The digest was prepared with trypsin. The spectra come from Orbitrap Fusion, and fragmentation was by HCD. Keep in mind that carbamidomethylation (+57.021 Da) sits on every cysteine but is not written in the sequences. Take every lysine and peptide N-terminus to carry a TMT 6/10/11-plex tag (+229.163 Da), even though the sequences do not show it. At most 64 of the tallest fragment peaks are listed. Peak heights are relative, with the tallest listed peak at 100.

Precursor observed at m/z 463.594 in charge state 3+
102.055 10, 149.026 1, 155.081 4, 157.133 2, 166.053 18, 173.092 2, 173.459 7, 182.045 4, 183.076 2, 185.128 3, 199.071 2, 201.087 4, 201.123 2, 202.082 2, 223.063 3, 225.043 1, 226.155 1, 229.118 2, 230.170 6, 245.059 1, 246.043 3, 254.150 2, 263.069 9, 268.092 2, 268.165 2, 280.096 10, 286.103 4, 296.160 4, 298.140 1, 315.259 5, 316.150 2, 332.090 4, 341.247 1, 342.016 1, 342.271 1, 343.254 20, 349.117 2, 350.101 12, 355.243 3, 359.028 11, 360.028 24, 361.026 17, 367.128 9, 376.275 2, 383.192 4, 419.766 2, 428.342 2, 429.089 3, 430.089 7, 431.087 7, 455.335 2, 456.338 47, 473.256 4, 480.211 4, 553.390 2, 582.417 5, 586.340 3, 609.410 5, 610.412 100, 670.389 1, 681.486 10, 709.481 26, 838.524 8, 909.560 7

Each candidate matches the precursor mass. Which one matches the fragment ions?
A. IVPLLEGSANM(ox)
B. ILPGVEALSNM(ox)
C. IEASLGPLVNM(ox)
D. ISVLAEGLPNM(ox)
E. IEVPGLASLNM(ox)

B. Matches among the b and y ions: 3 for A, 11 for B, 3 for C, 3 for D and 6 for E.

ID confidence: 99%
Identified fragments: 166.053 [y1]; 280.096 [y2]; 367.128 [y3]; 480.211 [y4]; 343.254 [b1]; 456.338 [b2]; 553.390 [b3]; 610.412 [b4]; 709.481 [b5]; 838.524 [b6]; 909.560 [b7]; 263.069 [y2-NH3]; 349.117 [y3-H2O]; 350.101 [y3-NH3]; 315.259 [a1]; 428.342 [a2]; 582.417 [a4]; 681.486 [a5]; 155.081 [internal PG]; 157.133 [internal AL-CO]; 173.092 [internal EA-CO]; 183.076 [internal EA-H2O]; 185.128 [internal AL]; 201.087 [internal EA]; 201.123 [internal LS]; 202.082 [internal SN]; 229.118 [internal VE]; 254.150 [internal PGV]; 268.165 [internal LPG]; 383.192 [internal PGVE]; 102.055 [imm E]; 230.170 [tag ion]